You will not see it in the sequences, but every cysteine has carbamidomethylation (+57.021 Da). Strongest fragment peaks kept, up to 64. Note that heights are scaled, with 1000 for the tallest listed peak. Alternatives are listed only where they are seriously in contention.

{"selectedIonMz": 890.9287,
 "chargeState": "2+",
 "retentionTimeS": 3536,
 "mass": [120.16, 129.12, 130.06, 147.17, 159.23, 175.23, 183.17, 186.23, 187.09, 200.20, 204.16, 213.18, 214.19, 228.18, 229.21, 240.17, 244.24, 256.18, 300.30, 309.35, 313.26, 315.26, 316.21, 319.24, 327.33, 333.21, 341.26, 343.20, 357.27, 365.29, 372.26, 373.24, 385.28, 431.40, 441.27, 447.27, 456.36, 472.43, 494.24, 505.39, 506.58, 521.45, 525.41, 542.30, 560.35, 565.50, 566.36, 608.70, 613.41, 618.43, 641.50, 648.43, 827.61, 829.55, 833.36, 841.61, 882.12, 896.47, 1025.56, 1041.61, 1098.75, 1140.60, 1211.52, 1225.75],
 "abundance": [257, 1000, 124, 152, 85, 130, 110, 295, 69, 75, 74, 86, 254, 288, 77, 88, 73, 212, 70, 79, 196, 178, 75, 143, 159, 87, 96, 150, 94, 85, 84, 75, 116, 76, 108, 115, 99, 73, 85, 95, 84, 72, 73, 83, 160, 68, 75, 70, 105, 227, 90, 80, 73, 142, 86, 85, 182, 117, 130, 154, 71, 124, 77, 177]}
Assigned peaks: {"y1": 175.23, "y3": 319.24, "y4": 505.39, "y5": 618.43, "y7": 896.47, "y8": 1025.56, "y9": 1140.60, "y10": 1211.52, "y14²⁺": 841.61, "b2": 228.18, "b3": 327.33, "b4": 456.36, "b6": 641.50, "y2-H2O": 244.24, "b3-H2O": 309.35, "a2": 200.20, "a6": 613.41, "precursor-H2O²⁺": 882.12, "W immonium": 159.23}
Assignment: VKVENADEYDLWGSR (confidence 0.99)
Modified residues: none; Chemical formula: C78H117N21O27; Monoisotopic mass: 1779.8428 Da; Bonds covered: 12 of 14; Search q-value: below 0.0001; Observed mass: 1779.843 Da; Order not fixed by the main ion series: Y9-D10, G13-S14

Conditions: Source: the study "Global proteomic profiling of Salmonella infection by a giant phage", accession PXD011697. Sample conditions: organism: Salmonella enterica serovar Typhimurium; material: cells; medium: M9CA medium with glucose. Enzymatic digestion was performed using trypsin. Acquisition instrument: Orbitrap Fusion Lumos. The fragment scans are low resolution (about ±0.5 m/z).